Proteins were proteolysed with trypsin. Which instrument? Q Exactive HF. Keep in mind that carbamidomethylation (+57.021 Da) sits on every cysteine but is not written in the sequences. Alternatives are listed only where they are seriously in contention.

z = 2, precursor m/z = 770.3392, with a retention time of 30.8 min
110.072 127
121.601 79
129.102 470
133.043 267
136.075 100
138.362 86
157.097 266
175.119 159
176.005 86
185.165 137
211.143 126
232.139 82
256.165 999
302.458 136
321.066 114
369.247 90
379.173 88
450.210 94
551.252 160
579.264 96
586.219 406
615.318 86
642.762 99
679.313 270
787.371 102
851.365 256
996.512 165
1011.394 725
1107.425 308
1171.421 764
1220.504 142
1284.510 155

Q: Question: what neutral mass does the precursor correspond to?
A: 1538.664 Da, obtained as 2 × (m/z − 1.00728).

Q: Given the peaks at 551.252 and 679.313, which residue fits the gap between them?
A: Subtraction gives 128.061, which matches the residue mass of glutamine (Q) (128.059).

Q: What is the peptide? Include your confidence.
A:
#1 GVVICCGDQTAM[+15.9949]GR	99%

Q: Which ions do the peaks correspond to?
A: 129.102: a2, 133.043: imm(C(cam)), 157.097: b2, 175.119: y1, 232.139: y2, 256.165: b3, 321.066: CC internal, 369.247: b4, 379.173: y3, 450.210: y4, 551.252: y5, 586.219: y10 2+, 615.318: y6-CH4SO, 642.762: y11 2+, 679.313: y6, 787.371: y8-CH4SO, 851.365: y8, 1011.394: y9, 1107.425: y10-CH4SO, 1171.421: y10, 1220.504: y11-CH4SO, 1284.510: y11